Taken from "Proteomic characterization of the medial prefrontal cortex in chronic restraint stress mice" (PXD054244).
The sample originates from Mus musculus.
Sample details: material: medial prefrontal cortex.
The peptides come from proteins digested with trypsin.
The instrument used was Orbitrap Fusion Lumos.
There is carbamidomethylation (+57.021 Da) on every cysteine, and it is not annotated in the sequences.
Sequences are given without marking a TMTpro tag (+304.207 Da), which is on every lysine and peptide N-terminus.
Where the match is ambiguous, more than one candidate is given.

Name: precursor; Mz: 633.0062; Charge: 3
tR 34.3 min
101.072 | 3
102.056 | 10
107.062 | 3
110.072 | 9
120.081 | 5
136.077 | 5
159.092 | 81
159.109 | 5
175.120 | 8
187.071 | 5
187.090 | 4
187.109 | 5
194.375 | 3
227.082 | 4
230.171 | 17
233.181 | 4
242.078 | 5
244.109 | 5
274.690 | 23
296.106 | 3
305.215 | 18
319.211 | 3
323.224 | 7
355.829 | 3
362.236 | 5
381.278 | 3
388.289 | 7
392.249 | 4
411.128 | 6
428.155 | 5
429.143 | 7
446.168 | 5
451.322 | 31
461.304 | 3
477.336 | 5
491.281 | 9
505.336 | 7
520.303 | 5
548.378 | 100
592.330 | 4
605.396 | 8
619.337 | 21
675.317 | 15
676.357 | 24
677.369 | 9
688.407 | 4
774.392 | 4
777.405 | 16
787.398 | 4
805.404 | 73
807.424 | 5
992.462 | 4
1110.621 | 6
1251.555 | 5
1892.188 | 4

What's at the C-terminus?
K = lysine.

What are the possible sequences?
GEGAGEWGSDVPK
Confidence: 99%

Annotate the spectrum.
y2 548.378, imm. W 159.092, b6 805.404, y1 451.322, b5 676.357, y2(2+) 274.690, b4 619.337, whole tag 305.215, a6 777.405, imm. E 102.056, b2 491.281, a3 520.303, internal WGSD 446.168, internal WG 244.109, b1 362.236, internal EG 187.071, b6-H2O 787.398

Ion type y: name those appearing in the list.
y1 and y2.

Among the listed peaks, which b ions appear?
b1, b2, b4, b5 and b6.